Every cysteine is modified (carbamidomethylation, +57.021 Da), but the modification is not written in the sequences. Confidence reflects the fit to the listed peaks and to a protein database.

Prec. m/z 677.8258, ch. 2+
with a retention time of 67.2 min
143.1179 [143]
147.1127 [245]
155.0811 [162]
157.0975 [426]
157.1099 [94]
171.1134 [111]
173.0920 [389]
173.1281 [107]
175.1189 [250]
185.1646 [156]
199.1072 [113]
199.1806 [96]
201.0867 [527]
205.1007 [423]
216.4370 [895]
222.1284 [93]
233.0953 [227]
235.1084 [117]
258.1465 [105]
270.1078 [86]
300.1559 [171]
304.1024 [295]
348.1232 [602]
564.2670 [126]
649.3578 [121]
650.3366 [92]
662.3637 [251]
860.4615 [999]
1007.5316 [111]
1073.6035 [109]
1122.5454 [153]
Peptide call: TMDFPTPATAFR
Confidence: 0.90
Modified residues: none; Elemental formula: C61H91N15O18S; Calculated monoisotopic mass: 1353.6387 Da; Precursor mass error: -1.2 ppm; Protein's organism: Bos taurus; Neutral mass: 1353.637 Da; Residues the ladder does not order: T1-M2, P5-T6, P7-F11
What each peak is:
157.1099  y1-H2O
175.1189  y1
205.1007  a2
233.0953  b2
348.1232  b3
662.3637  y6
860.4615  y8
1007.5316  y9

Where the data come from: Taxonomy: Bos taurus. Conditions of this sample: material: anterior pituitary; time: 21 weeks of age. The sample was digested using trypsin. Mass spectrometer: Q Exactive HF. Fragmentation method: HCD.